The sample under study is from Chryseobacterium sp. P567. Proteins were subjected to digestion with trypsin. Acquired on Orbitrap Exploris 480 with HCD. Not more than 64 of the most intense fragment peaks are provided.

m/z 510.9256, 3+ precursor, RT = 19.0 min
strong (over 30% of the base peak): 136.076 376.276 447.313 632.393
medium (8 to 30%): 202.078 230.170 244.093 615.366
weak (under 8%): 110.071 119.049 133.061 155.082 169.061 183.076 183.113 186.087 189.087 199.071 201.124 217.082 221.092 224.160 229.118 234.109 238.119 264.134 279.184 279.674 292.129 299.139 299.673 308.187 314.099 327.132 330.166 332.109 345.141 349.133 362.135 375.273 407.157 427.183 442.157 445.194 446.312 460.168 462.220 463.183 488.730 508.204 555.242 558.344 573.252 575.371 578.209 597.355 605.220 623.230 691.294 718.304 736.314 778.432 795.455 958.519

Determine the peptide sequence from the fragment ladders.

Converting the precursor at m/z 510.9256 (3+) to neutral mass gives 1529.755 Da.

The y ions, taken from the C-terminus, build up from water plus a proton (19.018):
y1 376.276: +357.258 = K(+229.16)
y2 447.313: +71.037 = A
y3 575.371: +128.058 = Q
y4 632.393: +57.022 = G
y5 795.455: +163.062 = Y
y6 958.519: +163.064 = Y
Mass difference, last y ion to MH+: 572.24 = a gap (residues unknown)

b series, read from the N-terminus, beginning at a proton (1.007):
b2 229.118: +228.111 = a gap that may be D + L/I, or E + V, or M + P (this step gives no order)
b3 330.166: +101.048 = T
b4 445.194: +115.028 = D
b5 573.252: +128.058 = Q
b6 736.314: +163.062 = Y

Together the steps give [gap 228.111]TDQYYGQAK(tmt), with each open stretch written as its mass.

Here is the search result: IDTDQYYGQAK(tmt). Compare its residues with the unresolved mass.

Gap 228.111 -> ID (228.111)
Calculated mass 1529.756 Da; observed 1529.755 Da.

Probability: 99%
Peak annotations: 136.076 is imm Y, 186.087 is internal-GQ, 189.087 is internal-DT-CO, 199.071 is internal-DT-H2O, 201.124 is a2, 217.082 is internal-DT, 221.092 is internal-YG, 224.160 is y2²⁺, 229.118 is b2, 230.170 is tag ion, 244.093 is internal-DQ, 264.134 is internal-QY-CO, 279.674 is y3-NH3²⁺, 292.129 is internal-QY, 299.139 is internal-YY-CO, 308.187 is y4-NH3²⁺, 314.099 is internal-DTD-H2O, 327.132 is internal-YY, 330.166 is b3, 332.109 is internal-DTD, 345.141 is internal-TDQ, 376.276 is y1, 407.157 is internal-DQY, 427.183 is b4-H2O, 445.194 is b4, 447.313 is y2, 460.168 is internal-DTDQ, 508.204 is internal-TDQY, 555.242 is b5-H2O, 558.344 is y3-NH3, 573.252 is b5, 575.371 is y3, 615.366 is y4-NH3, 632.393 is y4, 718.304 is b6-H2O, 736.314 is b6, 778.432 is y5-NH3, 795.455 is y5, 958.519 is y6